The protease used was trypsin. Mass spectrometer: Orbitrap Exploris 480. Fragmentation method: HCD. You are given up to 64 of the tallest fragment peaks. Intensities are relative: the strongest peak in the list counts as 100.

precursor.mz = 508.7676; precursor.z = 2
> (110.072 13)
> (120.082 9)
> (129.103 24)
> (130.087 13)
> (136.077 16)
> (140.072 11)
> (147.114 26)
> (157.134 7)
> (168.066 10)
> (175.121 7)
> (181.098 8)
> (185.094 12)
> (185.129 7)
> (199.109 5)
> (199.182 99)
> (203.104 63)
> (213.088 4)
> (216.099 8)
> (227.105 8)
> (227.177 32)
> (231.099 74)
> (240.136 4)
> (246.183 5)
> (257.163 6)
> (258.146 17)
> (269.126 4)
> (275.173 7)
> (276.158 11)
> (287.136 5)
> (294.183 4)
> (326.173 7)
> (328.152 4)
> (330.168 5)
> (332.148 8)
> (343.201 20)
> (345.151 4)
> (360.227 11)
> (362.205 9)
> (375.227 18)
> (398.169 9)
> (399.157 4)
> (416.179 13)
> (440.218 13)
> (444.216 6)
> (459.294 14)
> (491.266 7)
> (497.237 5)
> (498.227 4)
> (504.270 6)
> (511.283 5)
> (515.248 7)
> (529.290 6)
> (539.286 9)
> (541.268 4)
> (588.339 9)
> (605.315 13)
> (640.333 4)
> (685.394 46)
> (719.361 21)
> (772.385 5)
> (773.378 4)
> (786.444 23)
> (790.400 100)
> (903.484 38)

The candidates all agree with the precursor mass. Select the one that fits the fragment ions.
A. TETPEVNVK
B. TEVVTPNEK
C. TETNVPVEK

Final answer: A, TETPEVNVK. The b and y ion matches total 10 for A, 5 for B and 8 for C.

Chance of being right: 99%
Peak annotations:
129.103  y1-18
130.087  y1-17
147.114  y1
203.104  a2
213.088  b2-18
231.099  b2
246.183  y2
326.173  PEV internal
328.152  ETP internal
332.148  b3
343.201  y6(2+)
360.227  y3
440.218  PEVN internal
459.294  y4
539.286  PEVNV internal
588.339  y5
685.394  y6
786.444  y7